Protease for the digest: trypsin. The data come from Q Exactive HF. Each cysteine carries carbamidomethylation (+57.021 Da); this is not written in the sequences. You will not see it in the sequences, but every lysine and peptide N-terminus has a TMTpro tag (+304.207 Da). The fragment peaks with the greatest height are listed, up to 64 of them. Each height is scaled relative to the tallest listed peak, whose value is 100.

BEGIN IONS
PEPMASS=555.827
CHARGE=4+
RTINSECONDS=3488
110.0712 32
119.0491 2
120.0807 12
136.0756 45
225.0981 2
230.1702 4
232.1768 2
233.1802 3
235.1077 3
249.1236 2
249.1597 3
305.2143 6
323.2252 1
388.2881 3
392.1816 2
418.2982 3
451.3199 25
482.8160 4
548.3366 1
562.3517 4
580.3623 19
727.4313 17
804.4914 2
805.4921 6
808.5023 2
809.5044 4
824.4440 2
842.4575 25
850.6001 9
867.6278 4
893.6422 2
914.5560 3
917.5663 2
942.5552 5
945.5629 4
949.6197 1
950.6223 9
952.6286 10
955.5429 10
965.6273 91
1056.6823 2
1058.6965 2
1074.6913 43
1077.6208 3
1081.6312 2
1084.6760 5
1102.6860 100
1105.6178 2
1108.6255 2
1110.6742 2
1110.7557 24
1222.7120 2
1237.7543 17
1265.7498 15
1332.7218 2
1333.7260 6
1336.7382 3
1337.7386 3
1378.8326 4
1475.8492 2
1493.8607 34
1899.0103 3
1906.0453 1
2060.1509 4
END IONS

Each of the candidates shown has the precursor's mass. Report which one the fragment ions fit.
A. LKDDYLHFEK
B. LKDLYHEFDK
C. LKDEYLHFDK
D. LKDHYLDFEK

Best fit: D
Matched b and y ions stand at 7 for A, 6 for B, 4 for C and 12 for D.

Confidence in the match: 99%
Annotation:
110.07: Imm-H
120.08: Imm-F
136.08: Imm-Y
305.21: tag ion
392.18: int YLD
418.30: b1+
451.32: y1+
548.34: int KD
562.35: y2-H2O+
580.36: y2+
727.43: y3+
824.44: y4-H2O+
842.46: y4+
850.60: b2+
955.54: y5+
965.63: b3+
1074.69: a4+
1084.68: b4-H2O+
1102.69: b4+
1237.75: a5+
1265.75: b5+
1378.83: b6+
1475.85: b7-H2O+
1493.86: b7+